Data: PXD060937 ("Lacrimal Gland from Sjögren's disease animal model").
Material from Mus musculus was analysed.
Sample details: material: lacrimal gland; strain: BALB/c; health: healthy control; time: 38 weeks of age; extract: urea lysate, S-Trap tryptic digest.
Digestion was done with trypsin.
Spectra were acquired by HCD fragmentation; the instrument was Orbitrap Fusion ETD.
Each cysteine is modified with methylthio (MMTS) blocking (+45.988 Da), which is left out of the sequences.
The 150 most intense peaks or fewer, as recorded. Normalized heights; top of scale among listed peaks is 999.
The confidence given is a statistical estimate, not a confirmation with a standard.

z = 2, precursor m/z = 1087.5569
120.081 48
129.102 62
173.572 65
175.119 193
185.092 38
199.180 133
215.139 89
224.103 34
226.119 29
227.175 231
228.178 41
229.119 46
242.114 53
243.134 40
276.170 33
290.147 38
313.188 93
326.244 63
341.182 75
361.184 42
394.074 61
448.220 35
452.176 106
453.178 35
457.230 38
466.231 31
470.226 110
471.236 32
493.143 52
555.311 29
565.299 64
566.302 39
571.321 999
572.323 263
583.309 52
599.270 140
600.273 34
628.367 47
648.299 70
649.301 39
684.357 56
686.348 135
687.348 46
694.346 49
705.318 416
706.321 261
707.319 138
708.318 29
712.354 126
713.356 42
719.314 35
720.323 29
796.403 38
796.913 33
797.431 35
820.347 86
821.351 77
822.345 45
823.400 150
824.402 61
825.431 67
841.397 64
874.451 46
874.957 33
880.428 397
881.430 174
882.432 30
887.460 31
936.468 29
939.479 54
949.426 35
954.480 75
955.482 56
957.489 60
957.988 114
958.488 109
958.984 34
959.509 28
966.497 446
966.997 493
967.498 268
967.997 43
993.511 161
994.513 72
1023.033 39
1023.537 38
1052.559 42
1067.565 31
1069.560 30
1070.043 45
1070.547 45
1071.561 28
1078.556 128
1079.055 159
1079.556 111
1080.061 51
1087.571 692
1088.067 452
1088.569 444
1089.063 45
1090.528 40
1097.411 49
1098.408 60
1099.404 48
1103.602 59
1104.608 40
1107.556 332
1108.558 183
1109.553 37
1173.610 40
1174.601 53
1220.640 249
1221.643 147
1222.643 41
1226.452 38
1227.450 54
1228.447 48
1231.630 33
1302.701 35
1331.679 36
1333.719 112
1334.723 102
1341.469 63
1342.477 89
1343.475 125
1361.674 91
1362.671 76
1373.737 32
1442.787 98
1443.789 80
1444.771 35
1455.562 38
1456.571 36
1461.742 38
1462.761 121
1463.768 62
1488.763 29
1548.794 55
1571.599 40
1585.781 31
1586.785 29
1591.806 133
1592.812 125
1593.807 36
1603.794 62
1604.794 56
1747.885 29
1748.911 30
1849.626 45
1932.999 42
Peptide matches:
1) ELPSGVEELLNLGHDPLADR, probability 99%
Elemental formula: C94H152N26O33; Monoisotopic mass: 2173.1015 Da; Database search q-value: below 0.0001; Neutral mass: 2173.099 Da; Residues whose order the peaks leave open: P3-S4, G5-V6, P16-L17
Explained peaks: 175.119 y1, 290.147 y2, 361.184 y3, 571.321 y5, 686.348 y6, 823.400 y7, 880.428 y8, 993.511 y9, 1107.556 y10, 1220.640 y11, 1333.719 y12, 1462.761 y13, 1591.806 y14, 796.403 y14^2, 1747.885 y16, 874.451 y16^2, 966.497 y18^2, 1023.033 y19^2, 243.134 b2, 583.309 b6, 712.354 b7, 841.397 b8, 954.480 b9, 1067.565 b10, 1488.763 b14, 1603.794 b15, 1090.528 y10-NH3, 1444.771 y13-H2O, 957.489 y18-H2O^2, 957.988 y18-NH3^2, 466.231 b5-H2O, 565.299 b6-H2O, 694.346 b7-H2O, 936.468 b9-H2O, 1585.781 b15-H2O, 215.139 a2, 555.311 a6, 684.357 a7, 1078.556 p-H2O^2, 185.092 internal PS, 199.180 internal LL-CO, 224.103 internal PSG-H2O, 227.175 internal LL, 229.119 internal VE, 242.114 internal PSG, 341.182 internal PSGV, 470.226 internal PSGVE, 599.270 internal PSGVEE, 228.178 internal LL isotope, 566.302 b6-H2O isotope, 572.323 y5 isotope, 600.273 internal PSGVEE isotope, 687.348 y6 isotope, 713.356 b7 isotope, 824.402 y7 isotope, 874.957 y16^2 isotope, 881.430 y8 isotope, 882.432 y8 2nd isotope, 955.482 b9 isotope, 958.488 y18-NH3^2 isotope, 958.984 y18-NH3^2 2nd isotope, 966.997 y18^2 isotope, 967.498 y18^2 2nd isotope, 967.997 y18^2 3rd isotope, 994.513 y9 isotope, 1023.537 y19^2 isotope, 1079.055 p-H2O^2 isotope, 1079.556 p-H2O^2 2nd isotope, 1080.061 p-H2O^2 3rd isotope, 1108.558 y10 isotope, 1109.553 y10 2nd isotope, 1221.643 y11 isotope, 1222.643 y11 2nd isotope, 1334.723 y12 isotope, 1463.768 y13 isotope, 1586.785 b15-H2O isotope, 1592.812 y14 isotope, 1593.807 y14 2nd isotope, 1604.794 b15 isotope